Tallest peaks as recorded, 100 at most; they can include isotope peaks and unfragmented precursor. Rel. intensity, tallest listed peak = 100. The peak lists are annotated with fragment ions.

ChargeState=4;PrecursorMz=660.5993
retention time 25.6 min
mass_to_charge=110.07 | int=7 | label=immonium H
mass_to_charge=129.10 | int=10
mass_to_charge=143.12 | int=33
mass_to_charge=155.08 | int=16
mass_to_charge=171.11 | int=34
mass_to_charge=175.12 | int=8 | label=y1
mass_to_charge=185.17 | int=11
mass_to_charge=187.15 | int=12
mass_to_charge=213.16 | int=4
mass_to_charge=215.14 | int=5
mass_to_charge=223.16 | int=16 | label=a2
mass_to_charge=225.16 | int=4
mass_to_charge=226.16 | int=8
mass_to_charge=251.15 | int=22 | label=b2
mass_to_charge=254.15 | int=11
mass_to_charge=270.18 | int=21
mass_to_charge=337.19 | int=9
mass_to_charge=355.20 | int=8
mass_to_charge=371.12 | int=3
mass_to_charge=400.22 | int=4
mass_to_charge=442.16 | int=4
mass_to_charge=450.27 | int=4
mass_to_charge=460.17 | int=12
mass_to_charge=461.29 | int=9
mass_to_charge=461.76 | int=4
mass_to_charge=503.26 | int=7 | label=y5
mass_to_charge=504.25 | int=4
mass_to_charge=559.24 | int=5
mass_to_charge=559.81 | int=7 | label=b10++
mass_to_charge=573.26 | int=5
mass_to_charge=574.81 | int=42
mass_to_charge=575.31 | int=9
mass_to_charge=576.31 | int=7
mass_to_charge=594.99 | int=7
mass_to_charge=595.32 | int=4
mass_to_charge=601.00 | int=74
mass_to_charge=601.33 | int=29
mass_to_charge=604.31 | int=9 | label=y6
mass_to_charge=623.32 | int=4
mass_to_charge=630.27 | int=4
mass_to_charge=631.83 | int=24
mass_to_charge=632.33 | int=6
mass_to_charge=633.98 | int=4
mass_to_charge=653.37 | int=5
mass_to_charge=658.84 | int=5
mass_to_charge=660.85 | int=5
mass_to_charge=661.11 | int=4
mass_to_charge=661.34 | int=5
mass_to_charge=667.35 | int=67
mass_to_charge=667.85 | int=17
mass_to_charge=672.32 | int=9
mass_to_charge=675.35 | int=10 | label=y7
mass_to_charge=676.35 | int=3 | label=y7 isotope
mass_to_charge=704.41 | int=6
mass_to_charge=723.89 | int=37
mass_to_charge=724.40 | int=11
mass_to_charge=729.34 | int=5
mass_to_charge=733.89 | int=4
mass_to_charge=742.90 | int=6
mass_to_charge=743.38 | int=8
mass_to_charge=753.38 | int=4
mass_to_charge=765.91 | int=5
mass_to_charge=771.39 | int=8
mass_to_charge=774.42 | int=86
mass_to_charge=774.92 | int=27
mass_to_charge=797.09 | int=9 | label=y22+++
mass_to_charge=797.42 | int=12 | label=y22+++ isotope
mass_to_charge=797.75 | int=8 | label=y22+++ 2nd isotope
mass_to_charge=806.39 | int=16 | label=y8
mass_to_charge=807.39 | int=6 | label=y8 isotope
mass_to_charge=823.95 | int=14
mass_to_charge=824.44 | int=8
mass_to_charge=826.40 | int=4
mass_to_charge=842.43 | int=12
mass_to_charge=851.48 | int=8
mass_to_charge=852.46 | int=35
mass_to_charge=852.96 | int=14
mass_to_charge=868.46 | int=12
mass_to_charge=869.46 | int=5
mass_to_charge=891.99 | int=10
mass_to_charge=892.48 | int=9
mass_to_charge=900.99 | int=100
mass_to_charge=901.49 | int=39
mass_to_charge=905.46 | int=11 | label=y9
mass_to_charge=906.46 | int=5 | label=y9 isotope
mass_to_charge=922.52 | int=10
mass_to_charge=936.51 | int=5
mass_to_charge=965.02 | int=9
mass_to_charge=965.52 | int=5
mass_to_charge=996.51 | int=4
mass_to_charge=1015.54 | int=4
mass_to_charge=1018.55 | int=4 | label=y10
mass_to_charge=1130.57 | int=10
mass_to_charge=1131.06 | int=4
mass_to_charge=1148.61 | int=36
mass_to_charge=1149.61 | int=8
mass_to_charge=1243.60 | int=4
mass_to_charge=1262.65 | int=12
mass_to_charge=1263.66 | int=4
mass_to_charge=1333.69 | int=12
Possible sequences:
  HLPTGREDVIPYDKLVMATGSSPR [good, 90%]
PTMs: none; Formula: C115H187N33O36S; Mass error: +5.4 ppm; Intensity explained: 12%; Source protein: Pyridine nucleotide-disulfide oxidoreductase (C3Y92_14575, A0A4P6HMG7); Neutral mass: 2638.368 Da
Looks chimeric with: AVVIDDTGAPGVTIANPEAFKDASKR/4 at m/z 661.35, with 171.11 is b2, 270.18 is b3, 461.29 is y4, 576.31 is y5, 704.41 is y6, 771.39 is b8, 842.43 is b9, 851.48 is y7, 922.52 is y8, 996.51 is b11, 1148.61 is y10, 1262.65 is y11, 1333.69 is y12

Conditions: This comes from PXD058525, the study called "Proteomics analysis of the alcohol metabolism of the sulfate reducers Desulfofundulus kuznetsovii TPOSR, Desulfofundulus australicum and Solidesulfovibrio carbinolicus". The sample: material: cells; genotype: wild type; treatment: electron donor: ethanol; dose: 20 mM; medium: sulfate basal medium with cobalt and vitamin B12; time: mid-exponential phase. Proteins were proteolysed with trypsin. MS2 spectra: HCD, acquired on Orbitrap Exploris 480.